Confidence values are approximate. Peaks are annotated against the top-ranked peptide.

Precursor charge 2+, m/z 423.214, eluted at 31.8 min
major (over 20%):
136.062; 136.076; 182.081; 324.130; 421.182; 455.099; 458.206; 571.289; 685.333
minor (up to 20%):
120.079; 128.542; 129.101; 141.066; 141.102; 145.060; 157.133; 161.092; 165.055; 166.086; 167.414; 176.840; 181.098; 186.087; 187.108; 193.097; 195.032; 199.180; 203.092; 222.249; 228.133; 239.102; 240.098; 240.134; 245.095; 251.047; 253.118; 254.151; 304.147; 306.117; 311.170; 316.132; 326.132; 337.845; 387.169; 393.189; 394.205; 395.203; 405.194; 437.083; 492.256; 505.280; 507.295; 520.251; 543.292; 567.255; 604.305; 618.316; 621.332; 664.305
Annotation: 161.09 y2, 181.10 b2-64, 240.13 int(PAA), 245.10 b2, 311.17 int(PAAA), 316.13 b3, 387.17 b4, 394.21 b5-64, 458.21 b5, 507.30 b6-64, 543.29 a6, 571.29 b6, 621.33 b7-64, 685.33 b7
Proposed peptides:
* M[Oxidation]PAAALNAA (prob. 99%)
Modified residues: oxidation on M1; Chemical formula: C35H60N10O12S; Theoretical neutral mass: 844.4113 Da; Bonds covered: 6 of 8; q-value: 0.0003; From protein: Cyclin-dependent kinase 2-associated protein 1 (CDK2AP1, O14519); Protein positions: 11-19; Taxon: Homo sapiens; Order taken from the database: M1-P2

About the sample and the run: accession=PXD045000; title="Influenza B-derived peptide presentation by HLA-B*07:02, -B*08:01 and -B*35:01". The sample was obtained from Homo sapiens. Sample conditions: strain: C1R.B*35:01; material: B-lymphoblastoid cells; genotype: transfected with HLA-B*35:01; treatment: uninfected; extract: HLA class I peptides immunopurified with W6/32 antibody; fraction: pool 1. A protease was not used on the sample before the peptides were measured. Source instrument: Q Exactive.